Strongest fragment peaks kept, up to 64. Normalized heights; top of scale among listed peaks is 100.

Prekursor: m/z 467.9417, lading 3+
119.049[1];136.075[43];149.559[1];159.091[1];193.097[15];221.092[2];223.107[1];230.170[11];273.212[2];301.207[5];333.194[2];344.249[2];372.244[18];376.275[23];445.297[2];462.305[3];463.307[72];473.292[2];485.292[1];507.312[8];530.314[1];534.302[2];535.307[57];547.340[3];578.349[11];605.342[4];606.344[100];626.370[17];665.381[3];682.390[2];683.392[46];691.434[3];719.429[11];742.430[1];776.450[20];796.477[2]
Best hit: (+229.16)-AAYAIGYSK(+229.16)
Chance of being right: 99%
Close rivals: none found
Modified residues: a TMT 6/10/11-plex tag on the N-terminus and a TMT 6/10/11-plex tag on K9
Formula: C60[13C]8H106N12[15N]2O17
Share of listed intensity explained: 95%
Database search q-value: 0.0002
Protein's organism: Chaetomium thermophilum
Neutral mass: 1400.803 Da
Explained peaks: 376.275 -> y(1) | 463.307 -> y(2) | 626.370 -> y(3) | 683.392 -> y(4) | 796.477 -> y(5) | 301.207 -> b(1) | 372.244 -> b(2) | 535.307 -> b(3) | 606.344 -> b(4) | 719.429 -> b(5) | 776.450 -> b(6) | 445.297 -> y(2)-H2O | 665.381 -> y(4)-H2O | 333.194 -> y(4)-H2O²⁺ | 273.212 -> a(1) | 344.249 -> a(2) | 507.312 -> a(3) | 578.349 -> a(4) | 691.434 -> a(5) | 193.097 -> internal-GY-CO | 221.092 -> internal-GY | 136.075 -> Imm-Y | 230.170 -> whole tag

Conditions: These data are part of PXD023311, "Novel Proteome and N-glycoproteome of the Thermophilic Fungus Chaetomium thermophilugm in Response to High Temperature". Species: Thermochaetoides thermophila. The sample: strain: CGMCC 3.17990; material: mycelium; medium: CCM medium; time: 3 days growth; temperature: 30, 50 and 55 °C mixed in one TMT set; fraction: 3. Digested with trypsin. Instrument used: Q Exactive Plus. Fragmentation used: HCD.